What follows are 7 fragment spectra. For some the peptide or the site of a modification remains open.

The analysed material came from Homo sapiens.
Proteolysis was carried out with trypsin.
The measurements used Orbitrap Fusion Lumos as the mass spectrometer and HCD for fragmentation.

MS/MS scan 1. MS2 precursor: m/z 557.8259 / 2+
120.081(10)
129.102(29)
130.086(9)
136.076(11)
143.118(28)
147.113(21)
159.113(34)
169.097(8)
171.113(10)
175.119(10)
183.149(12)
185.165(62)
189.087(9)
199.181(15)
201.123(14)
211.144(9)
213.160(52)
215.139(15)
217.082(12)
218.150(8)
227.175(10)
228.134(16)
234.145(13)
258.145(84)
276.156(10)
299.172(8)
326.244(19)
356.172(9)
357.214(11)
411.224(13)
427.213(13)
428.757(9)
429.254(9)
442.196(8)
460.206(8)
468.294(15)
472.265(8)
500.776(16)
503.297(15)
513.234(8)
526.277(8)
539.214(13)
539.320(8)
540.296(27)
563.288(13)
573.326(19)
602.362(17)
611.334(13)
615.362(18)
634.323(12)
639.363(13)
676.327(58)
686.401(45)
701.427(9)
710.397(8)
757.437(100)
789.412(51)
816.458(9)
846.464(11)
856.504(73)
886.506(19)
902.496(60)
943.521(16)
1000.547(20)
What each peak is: 147.113 (y(1) +K), 676.327 (y(7)), 789.412 (y(8) +L), 902.496 (y(9) +I), 213.160 (b(2) +VI), 326.244 (b(3) +I), 129.102 (y(1)-H2O), 130.086 (y(1)-NH3), 185.165 (a(2))
First choice: VIILGD(+57.02)SGVGK
Reliability: outside chance, 35%
Next best: another sequence or form, favoured, 65%

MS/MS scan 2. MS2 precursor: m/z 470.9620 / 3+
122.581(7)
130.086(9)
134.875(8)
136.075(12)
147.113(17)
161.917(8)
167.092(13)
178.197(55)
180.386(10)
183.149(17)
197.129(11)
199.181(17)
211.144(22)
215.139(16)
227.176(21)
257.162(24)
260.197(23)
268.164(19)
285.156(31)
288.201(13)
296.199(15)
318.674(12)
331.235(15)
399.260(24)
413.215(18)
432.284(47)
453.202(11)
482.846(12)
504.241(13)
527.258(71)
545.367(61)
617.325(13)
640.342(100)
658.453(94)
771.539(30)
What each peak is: 147.113 (y(1) +K), 260.197 (y(2) +I), 331.235 (y(3) +A), 432.284 (y(4) +T), 545.367 (y(5) +L), 658.453 (y(6) +I), 771.539 (y(7) +L), 285.156 (b(2) +(+57.02)-NL), 413.215 (b(3) +Q), 527.258 (b(4) +N), 640.342 (b(5) +L), 130.086 (y(1)-NH3), 257.162 (a(2)), 197.129 (internal LT-H2O), 199.181 (internal LL-CO), 215.139 (internal LT), 227.176 (internal LL), 399.260 (internal ILTA)
First choice: (+57.02)-NLQNLLILTAIK
Reliability: favoured, 75%
Next best: another sequence or form, outside chance, 25%

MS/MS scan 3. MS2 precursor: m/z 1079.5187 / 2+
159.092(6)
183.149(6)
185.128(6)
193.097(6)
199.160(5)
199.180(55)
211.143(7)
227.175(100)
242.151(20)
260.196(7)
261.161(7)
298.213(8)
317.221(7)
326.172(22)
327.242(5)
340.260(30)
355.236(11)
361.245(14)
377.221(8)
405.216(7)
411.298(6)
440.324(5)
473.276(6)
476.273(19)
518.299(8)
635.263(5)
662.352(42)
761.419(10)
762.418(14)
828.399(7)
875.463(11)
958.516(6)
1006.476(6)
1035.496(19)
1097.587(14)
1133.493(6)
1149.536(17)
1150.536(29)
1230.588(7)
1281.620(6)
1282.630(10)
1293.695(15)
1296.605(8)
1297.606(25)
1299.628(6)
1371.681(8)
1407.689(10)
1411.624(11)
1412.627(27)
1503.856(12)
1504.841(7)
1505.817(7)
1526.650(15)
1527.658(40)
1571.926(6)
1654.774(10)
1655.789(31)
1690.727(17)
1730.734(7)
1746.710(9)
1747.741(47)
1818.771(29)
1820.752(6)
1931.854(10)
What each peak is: 260.196 (y(2) +LK), 361.245 (y(3) +T), 476.273 (y(4) +D), 662.352 (y(5) +W), 761.419 (y(6) +V), 875.463 (y(7) +N), 1035.496 (y(8) +C(+57.02)), 1150.536 (y(9) +N(+0.98)), 1297.606 (y(10) +F), 1412.627 (y(11) +D), 1527.658 (y(12) +D), 1690.727 (y(13) +Y), 1747.741 (y(14) +G), 1818.771 (y(15) +A), 1931.854 (y(16) +L), 227.175 (b(2) +LL), 340.260 (b(3) +L), 411.298 (b(4) +A), 1133.493 (y(9)-NH3), 1730.734 (y(14)-NH3), 199.180 (a(2)), 185.128 (internal LA), 242.151 (internal LAG), 298.213 (internal LLA), 355.236 (internal LLAG), 405.216 (internal LAGY), 159.092 (imm. W)
First choice: LLLAGYDDFN(+0.98)C(+57.02)NVWDTLK
Reliability: probable, 95%
Formula: C98H144N22O31S
Error: +6.5 ppm
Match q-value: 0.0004
Source protein: Guanine nucleotide-binding protein subunit beta-4 (GNB4, Q9HAV0)

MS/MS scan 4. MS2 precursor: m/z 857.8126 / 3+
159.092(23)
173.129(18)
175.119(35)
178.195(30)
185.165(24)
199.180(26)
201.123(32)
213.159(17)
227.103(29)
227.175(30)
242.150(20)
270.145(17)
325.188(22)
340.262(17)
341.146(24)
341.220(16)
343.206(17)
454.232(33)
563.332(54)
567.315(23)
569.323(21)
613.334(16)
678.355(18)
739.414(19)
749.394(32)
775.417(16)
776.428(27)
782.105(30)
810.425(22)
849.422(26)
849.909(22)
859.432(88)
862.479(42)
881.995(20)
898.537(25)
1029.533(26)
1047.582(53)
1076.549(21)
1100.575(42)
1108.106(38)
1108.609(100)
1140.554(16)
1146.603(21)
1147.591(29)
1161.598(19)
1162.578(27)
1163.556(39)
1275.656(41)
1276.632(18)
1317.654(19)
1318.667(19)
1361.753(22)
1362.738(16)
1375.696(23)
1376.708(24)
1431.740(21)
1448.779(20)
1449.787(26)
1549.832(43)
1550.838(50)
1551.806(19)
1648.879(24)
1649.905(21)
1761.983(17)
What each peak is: 175.119 (y(1) +R), 563.332 (y(5)), 678.355 (y(6) +D), 749.394 (y(7) +A), 862.479 (y(8) +L), 1047.582 (y(9) +K(+57.02)), 1361.753 (y(13)), 1448.779 (y(14) +S), 1549.832 (y(15) +T), 775.417 (y(15) 2+), 1761.983 (y(17) +LV), 1108.106 (y(21) 2+), 810.425 (b(7)), 201.123 (a(2)), 242.150 (internal GLA), 341.146 (internal PEN), 341.220 (internal NIL), 454.232 (internal PENI), 567.315 (internal PENIL), 1108.609 (y(21) 2+ isotope), 1449.787 (y(14) isotope), 1550.838 (y(15) isotope)
First choice: DLKPENILVTSGGTVK(+57.02)LADFGLAR
Reliability: probable, 90%
Formula: C114H191N31O36
Error: +3.6 ppm
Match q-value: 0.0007
Source protein: Cyclin-dependent kinase 4 (CDK4, P11802)

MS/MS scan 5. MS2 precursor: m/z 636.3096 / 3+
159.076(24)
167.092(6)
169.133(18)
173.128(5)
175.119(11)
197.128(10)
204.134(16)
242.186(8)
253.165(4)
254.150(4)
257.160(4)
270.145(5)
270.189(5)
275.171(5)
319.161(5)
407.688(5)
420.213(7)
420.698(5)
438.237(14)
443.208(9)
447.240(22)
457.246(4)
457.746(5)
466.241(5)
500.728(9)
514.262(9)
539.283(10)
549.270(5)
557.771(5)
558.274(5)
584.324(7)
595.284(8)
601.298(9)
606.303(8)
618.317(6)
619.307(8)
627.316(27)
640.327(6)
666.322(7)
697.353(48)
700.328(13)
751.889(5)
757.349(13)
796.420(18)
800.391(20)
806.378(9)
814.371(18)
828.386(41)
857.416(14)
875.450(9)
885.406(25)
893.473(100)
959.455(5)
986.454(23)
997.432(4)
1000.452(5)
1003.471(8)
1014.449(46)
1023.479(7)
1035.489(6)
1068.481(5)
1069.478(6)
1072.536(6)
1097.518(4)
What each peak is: 275.171 (y(2) +QK), 438.237 (y(3) +Y), 539.283 (y(4) +T), 270.145 (y(4) 2+), 640.327 (y(5) +T), 697.353 (y(6) +G), 796.420 (y(7) +V), 893.473 (y(8) +P), 447.240 (y(8) 2+), 514.262 (b(4)), 700.328 (b(5) +E(+57.02)), 814.371 (b(6) +N), 407.688 (b(6) 2+), 885.406 (b(7) +A), 443.208 (b(7) 2+), 1014.449 (b(8) +E), 257.160 (y(2)-H2O), 253.165 (b(2)-NH3), 857.416 (a(7)), 986.454 (a(8)), 159.076 (internal GT), 169.133 (internal PV-CO), 197.128 (internal PV), 254.150 (internal PVG), 619.307 (internal PVGTTY)
First choice: LREDE(+57.02)NAEPVGTTYQK
Reliability: favoured, 65%
Next best: LRED(+57.02)ENAEPVGTTYQK, outside chance, 5%; another sequence or form, outside chance, 30%
The peaks do not settle the modification site.

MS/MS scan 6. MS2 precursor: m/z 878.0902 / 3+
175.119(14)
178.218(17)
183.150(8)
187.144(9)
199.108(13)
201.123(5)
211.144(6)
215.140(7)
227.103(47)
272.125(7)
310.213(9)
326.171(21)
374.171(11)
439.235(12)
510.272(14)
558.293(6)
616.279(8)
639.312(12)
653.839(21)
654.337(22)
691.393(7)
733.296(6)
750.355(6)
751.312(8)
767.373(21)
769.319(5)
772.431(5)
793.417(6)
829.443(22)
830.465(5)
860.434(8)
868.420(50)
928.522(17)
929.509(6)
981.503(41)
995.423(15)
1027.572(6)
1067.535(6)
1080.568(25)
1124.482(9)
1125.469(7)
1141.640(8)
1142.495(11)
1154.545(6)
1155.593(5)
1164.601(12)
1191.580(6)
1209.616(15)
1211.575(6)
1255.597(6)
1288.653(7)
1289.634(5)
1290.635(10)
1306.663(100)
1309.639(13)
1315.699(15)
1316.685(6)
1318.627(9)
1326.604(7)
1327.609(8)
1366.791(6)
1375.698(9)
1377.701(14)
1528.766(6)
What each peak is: 175.119 (y(1) +R), 439.235 (y(3) +YT), 510.272 (y(4) +A), 639.312 (y(5) +E), 767.373 (y(6) +Q), 868.420 (y(7) +T), 981.503 (y(8) +L), 1080.568 (y(9) +V), 1209.616 (y(10) +E), 1306.663 (y(11) +P), 653.839 (y(11) 2+), 1377.701 (y(12) +A), 769.319 (b(7)), 995.423 (b(9) +PE), 1142.495 (b(10) +F), 1326.604 (b(12) +LA), 750.355 (y(6)-NH3), 1191.580 (y(10)-H2O), 1288.653 (y(11)-H2O), 1289.634 (y(11)-NH3), 272.125 (b(3)-H2O), 751.312 (b(7)-H2O), 1124.482 (b(10)-H2O), 187.144 (internal LT-CO), 199.108 (internal TP), 215.140 (internal LT), 227.103 (internal PE), 326.171 (internal PEV), 374.171 (internal PEF), 558.293 (internal PEFLA), 654.337 (y(11) 2+ isotope), 1327.609 (b(12) isotope)
First choice: TSTFC(+71.04)GTPEFLAPEVLTQEAYTR
Reliability: favoured, 70%
Next best: another sequence or form, outside chance, 30%

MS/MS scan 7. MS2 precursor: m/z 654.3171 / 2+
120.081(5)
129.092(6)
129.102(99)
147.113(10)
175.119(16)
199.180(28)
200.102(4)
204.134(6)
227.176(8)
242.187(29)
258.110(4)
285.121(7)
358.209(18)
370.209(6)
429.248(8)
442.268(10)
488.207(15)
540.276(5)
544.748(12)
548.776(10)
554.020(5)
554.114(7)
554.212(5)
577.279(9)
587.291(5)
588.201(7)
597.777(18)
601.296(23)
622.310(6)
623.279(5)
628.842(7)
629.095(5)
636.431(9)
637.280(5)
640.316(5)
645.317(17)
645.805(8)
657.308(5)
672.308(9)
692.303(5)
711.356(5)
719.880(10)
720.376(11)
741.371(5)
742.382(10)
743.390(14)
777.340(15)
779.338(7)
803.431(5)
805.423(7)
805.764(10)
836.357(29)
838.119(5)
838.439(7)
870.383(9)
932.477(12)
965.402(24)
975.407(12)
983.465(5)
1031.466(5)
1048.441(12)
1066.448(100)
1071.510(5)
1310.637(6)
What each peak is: no assignments
First choice: no reliable match